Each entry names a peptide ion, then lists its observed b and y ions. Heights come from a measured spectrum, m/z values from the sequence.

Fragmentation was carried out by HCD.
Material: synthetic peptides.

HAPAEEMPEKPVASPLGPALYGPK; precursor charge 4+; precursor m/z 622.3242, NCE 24
209.103 0.17 = b2;
244.166 0.01 = y2;
253.622 0.01 = b5++;
301.187 0.05 = y3;
318.143 0.04 = b6++;
373.216 0.60 = y7++;
377.193 0.03 = b4;
383.663 0.05 = b7++;
401.727 0.40 = y8++;
406.525 0.01 = b11+++;
463.227 0.01 = b13+++;
464.250 0.07 = y4;
492.238 0.06 = b14+++;
506.236 0.06 = b5;
506.795 0.52 = y10++;
524.589 0.06 = b15+++;
550.311 0.06 = y11++;
562.284 0.02 = b16+++;
574.326 0.06 = y17+++;
577.334 0.06 = y5;
581.291 0.04 = b17+++;
613.642 0.01 = b18+++;
618.006 0.01 = y18+++;
635.278 0.42 = b6;
637.321 0.01 = b19+++;
648.372 0.12 = y6;
658.819 0.05 = b12++;
675.015 0.01 = b20+++;
694.337 0.14 = b13++;
737.853 0.87 = b14++;
745.424 0.80 = y7;
760.064 0.02 = y22+++;
766.319 0.59 = b7;
786.380 0.01 = b15++;
802.446 1.00 = y8;
842.922 0.22 = b16++;
860.985 0.19 = y17++;
871.433 0.15 = b17++;
915.530 0.18 = y9;
926.505 0.02 = y18++;
955.477 0.01 = b19++;
992.414 0.06 = b9;
1012.583 0.10 = y10;
1099.615 0.01 = y11;
1120.509 0.02 = b10;
1366.773 0.01 = y14;
1387.667 0.01 = b13

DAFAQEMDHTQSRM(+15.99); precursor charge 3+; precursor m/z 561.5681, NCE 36
166.053 0.32 = y1;
187.071 0.85 = b2;
322.154 0.05 = y2;
334.140 0.47 = b3;
388.179 0.28 = y6++;
405.177 0.11 = b4;
409.186 0.27 = y3;
445.693 0.11 = y7++;
511.213 0.35 = y8++;
537.245 0.28 = y4;
575.734 0.46 = y9++;
639.764 0.38 = y10++;
675.282 1.00 = y11++;
748.816 0.31 = y12++;
775.352 0.33 = y6;
890.378 0.20 = y7;
1021.419 0.10 = y8;
1150.462 0.10 = y9

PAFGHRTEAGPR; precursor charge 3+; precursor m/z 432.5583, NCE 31
169.097 0.15 = b2;
175.119 0.05 = y1;
272.172 0.02 = y2;
316.166 0.01 = b3;
329.193 0.02 = y3;
333.677 0.01 = b6++;
384.201 0.01 = b7++;
393.714 0.02 = y7++;
400.230 0.07 = y4;
448.722 0.01 = b8++;
462.244 0.06 = y8++;
490.755 0.27 = y9++;
512.752 0.01 = b10++;
529.273 0.01 = y5;
564.289 0.86 = y10++;
599.807 1.00 = y11++;
630.321 0.05 = y6;
1024.496 0.01 = b10

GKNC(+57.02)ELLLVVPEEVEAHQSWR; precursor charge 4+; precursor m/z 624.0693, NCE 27
175.119 0.02 = y1;
186.124 0.02 = b2;
361.198 0.01 = y2;
408.208 0.02 = b7++;
448.230 0.02 = y3;
456.549 0.24 = y11+++;
457.217 0.04 = y7++;
464.750 0.09 = b8++;
489.572 0.05 = y12+++;
514.284 0.09 = b9++;
571.273 0.05 = y9++;
576.289 0.03 = y4;
635.794 0.05 = y10++;
684.321 1.00 = y11++;
702.324 0.04 = b6;
713.348 0.03 = y5;
733.855 0.19 = y12++;
783.389 0.09 = y13++;
784.385 0.04 = y6;
815.408 0.12 = b7;
839.931 0.02 = y14++;
896.473 0.01 = y15++;
913.427 0.05 = y7;
928.492 0.15 = b8;
1012.496 0.02 = y8;
1027.560 0.12 = b9;
1126.629 0.03 = b10;
1141.538 0.02 = y9;
1367.634 0.02 = y11

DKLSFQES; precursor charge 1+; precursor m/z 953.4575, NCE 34
106.050 0.14 = y1;
244.129 0.70 = b2;
357.213 1.00 = b3;
444.245 0.52 = b4;
510.219 0.09 = y4;
591.314 0.62 = b5;
710.336 0.10 = y6;
719.372 0.40 = b6;
838.430 0.07 = y7;
848.415 0.40 = b7

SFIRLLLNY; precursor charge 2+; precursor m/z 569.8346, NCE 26
182.081 0.39 = y1;
235.108 0.15 = b2;
296.124 0.50 = y2;
309.192 0.01 = b5++;
348.192 0.02 = b3;
365.734 0.07 = b6++;
409.208 0.15 = y3;
422.276 0.06 = b7++;
479.298 0.11 = b8++;
504.293 0.08 = b4;
522.292 0.02 = y4;
617.377 0.11 = b5;
635.376 0.01 = y5;
730.461 0.70 = b6;
791.477 0.09 = y6;
843.545 1.00 = b7;
904.561 0.21 = y7;
957.588 0.59 = b8

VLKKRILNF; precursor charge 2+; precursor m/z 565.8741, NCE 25
166.086 0.30 = y1;
213.160 0.21 = b2;
280.129 0.35 = y2;
459.798 1.00 = y7++;
483.335 0.59 = b8++;
516.340 0.58 = y8++;
662.398 0.21 = y5;
790.493 0.65 = y6;
851.619 0.21 = b7;
918.588 0.61 = y7

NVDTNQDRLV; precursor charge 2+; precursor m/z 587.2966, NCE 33
118.086 0.01 = y1;
214.119 0.17 = b2;
231.170 0.02 = y2;
329.146 0.04 = b3;
387.271 0.11 = y3;
423.227 0.01 = y7++;
430.193 0.02 = b4;
502.298 0.08 = y4;
630.357 0.09 = y5;
744.400 0.16 = y6;
845.448 0.33 = y7;
960.474 1.00 = y8;
1056.507 0.01 = b9;
1059.543 0.02 = y9

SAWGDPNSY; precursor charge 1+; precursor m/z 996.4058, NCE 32
159.076 0.02 = b2;
182.081 0.02 = y1;
269.113 0.04 = y2;
345.156 0.06 = b3;
383.156 0.10 = y3;
402.177 0.06 = b4;
480.209 1.00 = y4;
517.204 0.09 = b5;
595.236 0.06 = y5;
614.257 0.01 = b6;
652.257 0.02 = y6;
728.300 0.03 = b7;
815.332 0.04 = b8;
838.337 0.07 = y7

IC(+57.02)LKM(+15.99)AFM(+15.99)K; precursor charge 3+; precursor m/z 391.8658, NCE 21
147.113 0.04 = y1;
274.122 0.10 = b2;
294.148 0.01 = y2;
331.672 0.01 = b5++;
367.190 0.01 = b6++;
387.206 0.02 = b3;
394.196 0.05 = y6++;
441.217 0.02 = y3;
450.738 0.40 = y7++;
512.254 0.04 = y4;
514.242 0.01 = b8++;
530.753 1.00 = y8++;
659.289 0.02 = y5;
787.384 0.02 = y6